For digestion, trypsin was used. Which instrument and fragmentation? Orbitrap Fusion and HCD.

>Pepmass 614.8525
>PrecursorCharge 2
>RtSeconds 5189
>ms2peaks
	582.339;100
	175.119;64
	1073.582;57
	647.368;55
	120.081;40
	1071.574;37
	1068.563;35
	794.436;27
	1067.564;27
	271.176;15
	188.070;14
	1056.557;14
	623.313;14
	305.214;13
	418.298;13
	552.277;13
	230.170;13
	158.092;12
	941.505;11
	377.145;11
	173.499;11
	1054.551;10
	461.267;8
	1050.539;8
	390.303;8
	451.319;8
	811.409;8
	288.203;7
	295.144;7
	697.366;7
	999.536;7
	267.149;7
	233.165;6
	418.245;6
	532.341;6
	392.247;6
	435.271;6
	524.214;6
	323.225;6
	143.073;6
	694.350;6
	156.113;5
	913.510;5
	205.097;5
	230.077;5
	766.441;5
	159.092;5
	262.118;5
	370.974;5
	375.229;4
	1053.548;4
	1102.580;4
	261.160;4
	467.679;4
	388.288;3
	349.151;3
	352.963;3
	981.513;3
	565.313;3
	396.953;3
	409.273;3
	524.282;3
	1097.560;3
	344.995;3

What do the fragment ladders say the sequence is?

The precursor, m/z 614.8525 with charge state 2+, has neutral mass 1227.690 Da.

y ladder as read from the C-terminus, with water plus a proton (19.018) as the base:
y1 175.119: +156.101 = R
y2 288.203: +113.084 = L/I
y3 435.271: +147.068 = F
y4 582.339: +147.068 = F
y5 697.366: +115.027 = D
y6 811.409: +114.043 = N
Gap from the last y ion to MH+: 417.29 = L/I with the terminal +304.21

b series | from N-terminus | start H+ (1.007):
b1 418.298: +417.291 = L/I with the terminal +304.21
b2 532.341: +114.043 = N
b3 647.368: +115.027 = D
b4 794.436: +147.068 = F
b5 941.505: +147.069 = F
The last b ion falls 269.18 short of MH+ minus water, which corresponds to a mass that would fit L/I + R

(+304.21)-INDFFLR, calculated mass 1227.694 Da, is the peptide that was matched. The steps do not tell L from I, so the letters chosen there are not shown by the ladders.

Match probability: 0.99
Ion assignments: [(120.081, "Imm-F"), (158.092, "y1-NH3"), (175.119, "y1"), (230.077, "int(ND)"), (233.165, "int(FL-CO)"), (261.160, "int(FL)"), (267.149, "int(FF-CO)"), (271.176, "y2-NH3"), (288.203, "y2"), (295.144, "int(FF)"), (305.214, "whole tag"), (377.145, "int(NDF)"), (390.303, "a1"), (418.245, "y3-NH3"), (418.298, "b1"), (435.271, "y3"), (524.214, "int(NDFF)"), (532.341, "b2"), (565.313, "y4-NH3"), (582.339, "y4"), (647.368, "b3"), (697.366, "y5"), (766.441, "a4"), (794.436, "b4"), (811.409, "y6"), (913.510, "a5"), (941.505, "b5")]